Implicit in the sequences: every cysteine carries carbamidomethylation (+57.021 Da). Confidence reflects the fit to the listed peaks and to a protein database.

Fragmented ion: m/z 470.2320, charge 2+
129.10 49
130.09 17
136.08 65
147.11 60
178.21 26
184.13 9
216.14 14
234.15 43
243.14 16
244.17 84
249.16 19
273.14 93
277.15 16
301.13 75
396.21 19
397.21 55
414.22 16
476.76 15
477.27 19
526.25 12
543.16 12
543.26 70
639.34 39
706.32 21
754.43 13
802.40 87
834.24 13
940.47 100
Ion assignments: 273.14 [a2], 802.40 [y6], 301.13 [b2], 543.26 [b4], 136.08 [Imm-Y], 147.11 [y1], 397.21 [y3], 129.10 [y1-H2O], 234.15 [y2], 639.34 [y5], 706.32 [b5], 396.21 [b3-H2O], 249.16 [int YL-CO], 130.09 [y1-NH3], 243.14 [int LE], 414.22 [b3], 277.15 [int YL], 216.14 [y2-H2O], 526.25 [y4]
What it could be:
#1 HYLEYSK (99%)
Mods: none
Calculated monoisotopic mass: 938.4498 Da
Precursor error: -0.4 ppm
Matched intensity: 73%
Protein's organism: Trichoplusia ni
Precursor neutral mass: 938.449 Da
Stretches of unproven order: none

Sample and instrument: Species listed for the study: Spodoptera frugiperda and Trichoplusia ni. Recorded for this sample: strain: High Five; material: cells; extract: tryptic peptides, high pH reversed-phase prefractionated; method: MaxQuant Andromeda peak list, HCD FTMS. The proteins underwent trypsin digestion. Note that fragments of known charge are reported as if singly charged.